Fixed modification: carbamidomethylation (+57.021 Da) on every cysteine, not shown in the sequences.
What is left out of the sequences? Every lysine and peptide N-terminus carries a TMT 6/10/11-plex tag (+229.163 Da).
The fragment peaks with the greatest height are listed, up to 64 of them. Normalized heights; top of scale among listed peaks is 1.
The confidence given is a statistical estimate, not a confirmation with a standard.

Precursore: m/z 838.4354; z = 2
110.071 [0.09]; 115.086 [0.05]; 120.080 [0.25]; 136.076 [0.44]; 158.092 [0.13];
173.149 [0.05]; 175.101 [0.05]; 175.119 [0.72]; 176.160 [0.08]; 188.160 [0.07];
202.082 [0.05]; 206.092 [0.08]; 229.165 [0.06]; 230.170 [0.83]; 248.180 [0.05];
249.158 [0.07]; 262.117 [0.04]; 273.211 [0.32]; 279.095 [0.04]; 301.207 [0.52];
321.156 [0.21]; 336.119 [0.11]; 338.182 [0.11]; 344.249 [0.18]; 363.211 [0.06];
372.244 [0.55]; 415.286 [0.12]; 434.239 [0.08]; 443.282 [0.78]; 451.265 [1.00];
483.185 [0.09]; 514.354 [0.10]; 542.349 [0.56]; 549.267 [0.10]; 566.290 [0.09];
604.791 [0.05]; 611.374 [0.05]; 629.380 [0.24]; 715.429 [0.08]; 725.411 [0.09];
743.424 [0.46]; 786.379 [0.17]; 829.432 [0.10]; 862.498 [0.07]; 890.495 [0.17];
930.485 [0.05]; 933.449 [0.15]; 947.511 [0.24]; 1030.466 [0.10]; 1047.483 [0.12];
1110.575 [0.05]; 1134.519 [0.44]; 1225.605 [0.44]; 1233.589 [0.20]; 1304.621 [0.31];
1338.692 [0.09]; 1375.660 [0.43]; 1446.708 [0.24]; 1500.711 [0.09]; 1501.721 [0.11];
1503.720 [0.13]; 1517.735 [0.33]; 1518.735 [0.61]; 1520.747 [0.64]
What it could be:
* AAAVSNFGYDLYR, 0.99
Calculated monoisotopic mass: 1674.8569 Da
Bond coverage: 12 of 12
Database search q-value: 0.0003
Cleavage: one end was not made by the enzyme
Order not shown by the fragments: none
Assignments:
  120.080 imm. F
  136.076 imm. Y
  158.092 y1-NH3
  175.119 y1
  202.082 SN internal
  230.170 intact tag
  262.117 NF internal
  273.211 a1
  279.095 YD internal
  301.207 b1
  321.156 y2-NH3
  336.119 GYD internal
  338.182 y2
  344.249 a2
  372.244 b2
  415.286 a3
  434.239 y3-NH3
  443.282 b3
  451.265 y3
  483.185 FGYD internal
  514.354 a4
  542.349 b4
  549.267 y4-NH3
  566.290 y4
  611.374 b5-H2O
  629.380 b5
  715.429 a6
  725.411 b6-H2O
  743.424 b6
  786.379 y6
  829.432 precursor-H2O++
  862.498 a7
  890.495 b7
  930.485 b8-NH3
  933.449 y7
  947.511 b8
  1030.466 y8-NH3
  1047.483 y8
  1110.575 b9
  1134.519 y9
  1225.605 b10
  1233.589 y10
  1304.621 y11
  1338.692 b11
  1375.660 y12

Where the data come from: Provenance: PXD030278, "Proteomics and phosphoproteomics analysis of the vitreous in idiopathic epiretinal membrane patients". The biological source of the sample is Homo sapiens. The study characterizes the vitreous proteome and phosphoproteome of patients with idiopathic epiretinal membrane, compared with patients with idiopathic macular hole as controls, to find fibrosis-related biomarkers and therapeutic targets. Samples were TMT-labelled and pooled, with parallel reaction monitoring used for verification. Recorded for this sample: material: vitreous humor. Peptides were generated by digestion with trypsin. Run on Orbitrap Exploris 480, fragmented with HCD.